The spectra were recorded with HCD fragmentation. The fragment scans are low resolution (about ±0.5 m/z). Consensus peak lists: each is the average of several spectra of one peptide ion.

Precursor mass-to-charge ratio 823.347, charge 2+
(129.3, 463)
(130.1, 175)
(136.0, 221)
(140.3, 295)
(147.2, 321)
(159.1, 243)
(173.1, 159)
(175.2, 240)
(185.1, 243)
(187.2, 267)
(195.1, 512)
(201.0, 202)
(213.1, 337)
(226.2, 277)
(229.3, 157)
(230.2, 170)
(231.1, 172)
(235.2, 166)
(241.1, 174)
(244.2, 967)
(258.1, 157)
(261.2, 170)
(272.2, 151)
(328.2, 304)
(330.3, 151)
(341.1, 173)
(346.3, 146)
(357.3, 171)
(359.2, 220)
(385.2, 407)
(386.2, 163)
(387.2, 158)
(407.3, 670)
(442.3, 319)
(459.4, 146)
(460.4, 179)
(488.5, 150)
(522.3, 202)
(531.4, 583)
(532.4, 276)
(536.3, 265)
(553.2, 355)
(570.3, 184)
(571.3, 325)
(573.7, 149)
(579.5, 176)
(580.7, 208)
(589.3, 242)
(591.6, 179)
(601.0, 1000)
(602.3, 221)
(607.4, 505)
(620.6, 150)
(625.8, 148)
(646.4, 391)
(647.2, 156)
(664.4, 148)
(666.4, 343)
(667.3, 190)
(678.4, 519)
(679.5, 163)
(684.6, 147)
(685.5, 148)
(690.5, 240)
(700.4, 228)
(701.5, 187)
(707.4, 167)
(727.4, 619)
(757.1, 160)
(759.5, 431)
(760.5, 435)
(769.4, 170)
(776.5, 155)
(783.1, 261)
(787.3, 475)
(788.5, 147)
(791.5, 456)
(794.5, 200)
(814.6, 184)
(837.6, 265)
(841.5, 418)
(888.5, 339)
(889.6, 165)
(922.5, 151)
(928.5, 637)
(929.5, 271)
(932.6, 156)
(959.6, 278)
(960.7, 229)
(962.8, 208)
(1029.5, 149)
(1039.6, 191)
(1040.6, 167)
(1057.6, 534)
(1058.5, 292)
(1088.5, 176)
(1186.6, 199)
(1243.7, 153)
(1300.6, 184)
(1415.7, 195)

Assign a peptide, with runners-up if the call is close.
ETDGGEESYAAEYPK (confidence 99%)

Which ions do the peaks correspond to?
y2 244.2 | y3 407.3 | y8 928.5 | y9 1057.6 | y6 678.4 | y5 607.4 | b8-H2O 787.3 | y7 841.5 | b4-H2O 385.2 | b2-H2O 213.1 | b6-H2O 571.3 | y1 147.2 | b5-H2O 442.3 | b3-H2O 328.2 | y9 13C 1058.5 | y2-H2O 226.2 | y8 13C 929.5 | y4 536.3 | b6 589.3 | b7-H2O 700.4 | y10 1186.6 | y13 1415.7 | y9-H2O or b10 1039.6 | y12 1300.6 | precursor-H2O²⁺ 814.6 | b5 460.4 | b2 231.1 | y6 13C 679.5 | y11 1243.7 | b8-H2O 13C 788.5 | b3 346.3